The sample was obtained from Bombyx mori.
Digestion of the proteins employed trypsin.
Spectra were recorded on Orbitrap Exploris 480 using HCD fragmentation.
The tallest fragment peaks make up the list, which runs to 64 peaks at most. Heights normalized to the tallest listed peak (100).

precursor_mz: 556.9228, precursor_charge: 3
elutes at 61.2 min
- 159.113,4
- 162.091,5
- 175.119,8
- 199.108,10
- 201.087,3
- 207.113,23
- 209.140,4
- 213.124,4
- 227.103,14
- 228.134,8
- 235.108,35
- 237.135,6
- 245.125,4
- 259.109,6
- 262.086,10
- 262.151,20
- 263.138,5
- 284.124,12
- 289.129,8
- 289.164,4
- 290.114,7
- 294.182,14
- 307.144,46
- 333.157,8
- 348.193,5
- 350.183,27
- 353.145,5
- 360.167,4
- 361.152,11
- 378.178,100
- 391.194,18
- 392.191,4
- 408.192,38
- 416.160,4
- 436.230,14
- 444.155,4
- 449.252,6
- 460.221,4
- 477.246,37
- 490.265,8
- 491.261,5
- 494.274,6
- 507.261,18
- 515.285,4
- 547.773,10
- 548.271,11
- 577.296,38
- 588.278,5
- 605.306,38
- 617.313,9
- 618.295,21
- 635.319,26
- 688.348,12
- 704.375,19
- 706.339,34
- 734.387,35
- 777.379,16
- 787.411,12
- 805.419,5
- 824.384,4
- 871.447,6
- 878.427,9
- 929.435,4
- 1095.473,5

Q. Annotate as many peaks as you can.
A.
  175.119 y1 +R
  262.151 y2 +S
  391.194 y3 +E
  490.265 y4 +V
  577.296 y5 +S
  706.339 y6 +E
  777.379 y7 +A
  878.427 y8 +T
  1095.473 y10 +GC[Carbamidomethyl]
  235.108 b2 +YA
  348.193 b3 +L
  245.125 y2-17
  207.113 a2
  284.124 PEG internal
  444.155 PEGC[Carbamidomethyl] internal

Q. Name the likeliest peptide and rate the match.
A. YALPEGC[Carbamidomethyl]TAESVESR
Estimated confidence: near certain, 99%
Next best: n/a

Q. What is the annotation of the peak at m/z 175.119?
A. It is y1 at m/z 175.119: the last residue (R), charge 1+.

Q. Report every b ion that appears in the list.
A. b2 and b3.

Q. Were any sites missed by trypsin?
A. Missed sites: 0.

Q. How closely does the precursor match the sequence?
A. Against the calculated m/z of 556.9226, the error is +0.3 ppm.